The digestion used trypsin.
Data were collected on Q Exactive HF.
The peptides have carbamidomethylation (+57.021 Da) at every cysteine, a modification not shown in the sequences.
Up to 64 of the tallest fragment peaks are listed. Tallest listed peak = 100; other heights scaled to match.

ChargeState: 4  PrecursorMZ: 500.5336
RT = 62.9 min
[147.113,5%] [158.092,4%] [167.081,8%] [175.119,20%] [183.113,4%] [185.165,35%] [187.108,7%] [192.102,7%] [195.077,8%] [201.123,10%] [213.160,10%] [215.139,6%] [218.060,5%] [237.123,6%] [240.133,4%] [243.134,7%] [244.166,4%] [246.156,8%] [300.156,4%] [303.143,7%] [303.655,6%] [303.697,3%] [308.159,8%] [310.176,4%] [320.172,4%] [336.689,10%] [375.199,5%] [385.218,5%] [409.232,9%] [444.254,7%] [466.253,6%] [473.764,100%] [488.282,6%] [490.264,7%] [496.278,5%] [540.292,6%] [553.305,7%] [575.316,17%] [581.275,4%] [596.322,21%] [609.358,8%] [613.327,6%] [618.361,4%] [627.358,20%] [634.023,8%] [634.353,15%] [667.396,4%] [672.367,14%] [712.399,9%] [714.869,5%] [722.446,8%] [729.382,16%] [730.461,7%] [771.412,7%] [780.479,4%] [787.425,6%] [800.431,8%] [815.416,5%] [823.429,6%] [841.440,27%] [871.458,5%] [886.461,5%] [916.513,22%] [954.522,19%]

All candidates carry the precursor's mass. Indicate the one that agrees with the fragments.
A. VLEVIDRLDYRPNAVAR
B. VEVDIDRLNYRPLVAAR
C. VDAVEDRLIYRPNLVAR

A
A count of matched b and y ions gives 9 for A, 3 for B and 4 for C.

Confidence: 99%
Marked peaks:
m/z 473.764: y8^2
m/z 185.165: a2
m/z 596.322: y15^3
m/z 175.119: y1
m/z 627.358: y6
m/z 634.353: y16^3 iso1
m/z 213.160: b2
m/z 246.156: y2
m/z 634.023: y16^3
m/z 553.305: y14^3
m/z 771.412: y13-NH3^2
m/z 444.254: y11^3
m/z 385.218: internal IDR
m/z 714.869: y12-NH3^2
m/z 496.278: precursor-NH3^4
m/z 158.092: y1-NH3
Probably co-isolated: GCLEGLAAGPSLEAR (3+), giving b2 218.060, y3 375.199, y4 488.282, y5 575.316, y6 672.367, y8 800.431, y9 871.458